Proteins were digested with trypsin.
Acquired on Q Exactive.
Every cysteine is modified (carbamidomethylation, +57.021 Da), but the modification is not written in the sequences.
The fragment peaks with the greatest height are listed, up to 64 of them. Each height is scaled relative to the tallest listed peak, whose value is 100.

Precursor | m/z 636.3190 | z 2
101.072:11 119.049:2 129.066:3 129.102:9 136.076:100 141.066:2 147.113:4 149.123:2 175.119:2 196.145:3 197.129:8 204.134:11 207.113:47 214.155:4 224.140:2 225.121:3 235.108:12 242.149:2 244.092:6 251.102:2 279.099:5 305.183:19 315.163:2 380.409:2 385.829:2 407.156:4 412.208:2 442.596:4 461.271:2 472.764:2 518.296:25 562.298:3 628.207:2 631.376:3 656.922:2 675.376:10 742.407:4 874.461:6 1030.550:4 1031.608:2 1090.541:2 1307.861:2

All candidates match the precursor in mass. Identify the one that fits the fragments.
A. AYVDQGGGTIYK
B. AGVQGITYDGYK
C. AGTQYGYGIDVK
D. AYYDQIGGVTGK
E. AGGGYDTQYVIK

Option D: AYYDQIGGVTGK. Matched b and y ions by option: 2 for A, 2 for B, 2 for C, 8 for D and 2 for E.

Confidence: 99%
Matched peaks: 101.072 (imm Q), 129.102 (y1-H2O), 136.076 (imm Y), 147.113 (y1), 204.134 (y2), 207.113 (a2), 214.155 (internal QI-CO), 235.108 (b2), 242.149 (internal QI), 244.092 (internal DQ), 251.102 (internal YD-CO), 279.099 (internal YD), 305.183 (y3), 407.156 (internal YDQ), 461.271 (y5), 518.296 (y6), 631.376 (y7), 742.407 (y8-NH3), 874.461 (y9)